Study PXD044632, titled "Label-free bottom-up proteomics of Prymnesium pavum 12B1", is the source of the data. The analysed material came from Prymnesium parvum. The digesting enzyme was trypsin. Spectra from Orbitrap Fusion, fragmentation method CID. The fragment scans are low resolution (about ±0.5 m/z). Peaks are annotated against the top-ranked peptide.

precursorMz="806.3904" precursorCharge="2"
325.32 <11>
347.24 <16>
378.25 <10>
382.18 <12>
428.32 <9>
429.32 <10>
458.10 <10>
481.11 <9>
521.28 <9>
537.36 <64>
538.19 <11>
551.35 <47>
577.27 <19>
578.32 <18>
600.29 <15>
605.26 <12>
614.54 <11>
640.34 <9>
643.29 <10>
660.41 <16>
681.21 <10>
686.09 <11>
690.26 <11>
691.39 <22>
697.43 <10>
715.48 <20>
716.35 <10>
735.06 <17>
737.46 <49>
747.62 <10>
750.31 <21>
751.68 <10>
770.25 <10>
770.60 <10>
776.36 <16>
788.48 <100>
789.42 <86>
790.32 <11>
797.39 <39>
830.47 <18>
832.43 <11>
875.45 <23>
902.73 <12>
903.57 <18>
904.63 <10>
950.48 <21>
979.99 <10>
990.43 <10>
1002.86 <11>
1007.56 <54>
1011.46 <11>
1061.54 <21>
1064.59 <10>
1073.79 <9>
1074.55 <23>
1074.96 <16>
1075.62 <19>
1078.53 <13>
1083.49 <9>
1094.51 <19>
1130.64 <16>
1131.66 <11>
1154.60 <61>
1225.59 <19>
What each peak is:
347.24: y3 +EAK
551.35: y5 +GF
737.46: y6 +W
950.48: y8 +NV
1007.56: y9 +G
1154.60: y10 +F
1225.59: y11 +A
605.26: b6
776.36: b8 +GN
875.45: b9 +V
1061.54: b10 +W
797.39: precursor-H2O++
Possible peptides:
- ADISAFGNVWGFEAK (0.99)
Formula: C75H106N18O22
Precursor error: -4.1 ppm
Share of listed intensity explained: 30%
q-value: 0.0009
Protein match: Uncharacterized protein (AB1Y20_022078, A0AB34JF42)
Order not shown by the fragments: A1-S4, G11-F12, E13-K15